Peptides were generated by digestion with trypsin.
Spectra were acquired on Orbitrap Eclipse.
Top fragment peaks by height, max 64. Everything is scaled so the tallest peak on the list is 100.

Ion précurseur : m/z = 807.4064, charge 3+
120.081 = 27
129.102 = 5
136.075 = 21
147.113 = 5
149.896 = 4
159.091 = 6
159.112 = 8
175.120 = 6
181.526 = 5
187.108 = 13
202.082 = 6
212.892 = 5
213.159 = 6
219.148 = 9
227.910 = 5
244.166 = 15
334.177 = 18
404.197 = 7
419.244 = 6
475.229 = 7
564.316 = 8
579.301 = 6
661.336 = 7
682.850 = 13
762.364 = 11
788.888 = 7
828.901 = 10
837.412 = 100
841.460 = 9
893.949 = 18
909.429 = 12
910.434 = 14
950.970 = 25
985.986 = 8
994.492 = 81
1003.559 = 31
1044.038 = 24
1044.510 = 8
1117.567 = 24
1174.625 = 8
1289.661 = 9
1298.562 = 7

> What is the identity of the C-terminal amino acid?
R, arginine.

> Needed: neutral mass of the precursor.
The calculation (m/z − 1.00728) × 3 returns 2419.197 Da.

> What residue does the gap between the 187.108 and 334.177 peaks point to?
The spacing comes out at 147.069. That corresponds to phenylalanine (F), residue mass 147.068.

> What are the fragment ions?
120.081 = Imm-F, 159.112 = a2, 175.120 = y1, 187.108 = b2, 202.082 = int(SN), 334.177 = b3, 564.316 = y4, 661.336 = y5-H2O, 682.850 = y11²⁺, 788.888 = y13²⁺, 828.901 = y14-NH3²⁺, 837.412 = y14²⁺, 893.949 = y15²⁺, 950.970 = y16²⁺, 985.986 = y17-NH3²⁺, 994.492 = y17²⁺, 1044.038 = y18²⁺, 1117.567 = y19²⁺

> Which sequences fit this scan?
SVFVSNLPPDASREELDELFR
Conf.: almost certain
Competing matches: none close

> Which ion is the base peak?
The signal at m/z 837.412 is annotated y14²⁺: the last 14 residues (PPDASREELDELFR), charge 2+.

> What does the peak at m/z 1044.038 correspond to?
m/z 1044.038 represents y18²⁺, namely the last 18 residues (VSNLPPDASREELDELFR), charge 2+.

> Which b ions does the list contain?
b2 and b3.